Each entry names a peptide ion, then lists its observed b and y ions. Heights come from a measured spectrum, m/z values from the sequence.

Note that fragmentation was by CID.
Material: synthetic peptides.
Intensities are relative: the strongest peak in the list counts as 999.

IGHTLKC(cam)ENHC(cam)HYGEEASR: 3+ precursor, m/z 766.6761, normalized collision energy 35
<pre>
(308.172 83) b3
(325.703 28) b6^2
(333.188 166) y3
(409.219 83) b4
(462.231 222) y4
(474.712 55) y8^2
(522.303 111) b5
(527.261 55) b9^2
(554.727 97) y9^2
(591.273 111) y5
(595.790 97) b10^2
(623.257 222) y10^2
(648.295 582) y6
(650.398 97) b6
(675.806 194) b11^2
(680.278 624) y11^2
(744.335 874) b12^2
(810.429 42) b7
(811.358 527) y7
(824.815 500) y13^2
(825.867 361) b13^2
(888.862 486) y14^2
(918.899 55) b15^2
(939.472 194) b8
(945.404 513) y15^2
(948.417 458) y8
(983.420 139) b16^2
(995.928 999) y16^2
(1018.939 97) b17^2
(1053.515 111) b9
(1062.455 55) b18^2
(1064.458 28) y17^2
(1108.448 347) y9
(1190.573 97) b10
(1245.507 28) y10
(1359.549 28) y11
</pre>

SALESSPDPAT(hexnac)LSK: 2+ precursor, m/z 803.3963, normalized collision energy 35
<pre>
(234.145 20) y2
(272.160 30) b3
(347.229 60) y3
(401.203 150) b4
(488.235 120) b5
(575.267 410) b6
(651.356 40) y4
(667.820 60) y11^2
(672.320 10) b7
(724.362 90) y12^2
(787.347 90) b8
(819.446 120) y6
(934.473 20) y7
(955.437 30) b10
(1031.526 999) y8
(1118.558 240) y9
(1205.590 210) y10
(1259.564 30) b11
(1334.632 40) y11
(1372.648 10) b12
</pre>

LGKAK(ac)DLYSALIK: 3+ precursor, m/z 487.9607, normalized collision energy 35
<pre>
(147.113 20) y1
(171.113 10) b2
(185.626 110) b4^2
(260.197 50) y2
(266.179 30) y5^2
(270.679 80) b5^2
(299.208 40) b3
(328.192 240) b6^2
(347.710 200) y6^2
(373.281 50) y3
(384.734 340) b7^2
(404.252 100) y7^2
(444.318 140) y4
(461.766 20) y8^2
(466.266 230) b8^2
(509.782 30) b9^2
(531.350 949) y5
(540.350 110) b5
(545.301 30) b10^2
(601.843 60) b11^2
(646.385 160) y11^2
(655.377 310) b6
(658.385 50) b12^2
(674.895 979) y12^2
(694.413 999) y6
(768.461 200) b7
(807.497 90) y7
(922.524 60) y8
(931.525 20) b8
</pre>

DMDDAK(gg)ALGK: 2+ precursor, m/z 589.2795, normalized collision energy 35
<pre>
(204.134 410) y2
(247.075 230) b2
(317.218 270) y3
(351.219 40) y6^2
(362.102 170) b3
(388.255 689) y4
(408.732 70) y7^2
(466.246 529) y8^2
(477.129 180) b4
(516.227 10) b9^2
(531.766 480) y9^2
(548.166 220) b5
(630.393 400) y5
(701.430 440) y6
(790.304 340) b6
(816.457 460) y7
(861.341 170) b7
(931.484 999) y8
(974.425 739) b8
(1031.446 170) b9
</pre>